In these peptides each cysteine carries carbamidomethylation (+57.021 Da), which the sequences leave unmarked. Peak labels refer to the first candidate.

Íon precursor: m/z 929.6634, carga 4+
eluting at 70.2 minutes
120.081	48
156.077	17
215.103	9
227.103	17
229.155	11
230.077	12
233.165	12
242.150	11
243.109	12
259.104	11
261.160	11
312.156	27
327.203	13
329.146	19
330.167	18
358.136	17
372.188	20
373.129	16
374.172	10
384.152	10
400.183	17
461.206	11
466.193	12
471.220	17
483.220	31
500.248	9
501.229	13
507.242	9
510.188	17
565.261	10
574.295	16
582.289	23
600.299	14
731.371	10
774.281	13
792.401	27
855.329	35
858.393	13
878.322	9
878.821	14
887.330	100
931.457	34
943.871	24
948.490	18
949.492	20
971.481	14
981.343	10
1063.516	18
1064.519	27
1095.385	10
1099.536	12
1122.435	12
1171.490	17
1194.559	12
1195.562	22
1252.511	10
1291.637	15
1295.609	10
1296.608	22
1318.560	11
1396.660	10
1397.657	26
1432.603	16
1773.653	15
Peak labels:
887.330,y15^2
120.081,immonium F
855.329,y15-CH4SO^2
483.220,b5-H2O
943.871,y16^2
582.289,b6-H2O
372.188,a4
329.146,b3
400.183,b4
156.077,y1
358.136,internal DNQ
510.188,y4
227.103,internal PE
471.220,internal LDNQ
373.129,y3
1773.653,y15
971.481,b10
600.299,b6
878.821,y15-NH3^2
501.229,b5
858.393,b9
774.281,y13^2
230.077,internal DN
1122.435,y19^2
1099.536,b11
243.109,internal NQ
233.165,internal LF-CO
259.104,internal SGN
261.160,internal LF
242.150,internal IQ
461.206,internal PEFS
981.343,y8
374.172,internal PEF
1095.385,y9
1252.511,y21^2
878.322,y15-H2O^2
215.103,b2
Likeliest peptide: VDNATVSGNIQLFLDNQLPEFSAM[+15.9949]NSCSHHGCH, probability 0.99
Modified residues: oxidation on M24
Chemical formula: C155H235N47O54S3
Calculated mass: 3714.6250 Da
Precursor error: -0.1 ppm
Bonds covered: 18 of 32
From protein: Diguanylate cyclase (GQ588_12120, A0A857DJ63)
Residues: 89-121
Protein's organism: Dehalobacter restrictus
Residues the ladder does not order: V1-D2, S7-N9, F13-L14, D15-Q17, P19-E20, F21-M24, S26-H29, G31-C32

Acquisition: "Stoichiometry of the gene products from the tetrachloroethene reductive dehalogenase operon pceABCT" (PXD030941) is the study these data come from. Organism of origin: Dehalobacter restrictus. The peptides result from digestion with trypsin. How were the spectra acquired? On Orbitrap Exploris 480, using HCD.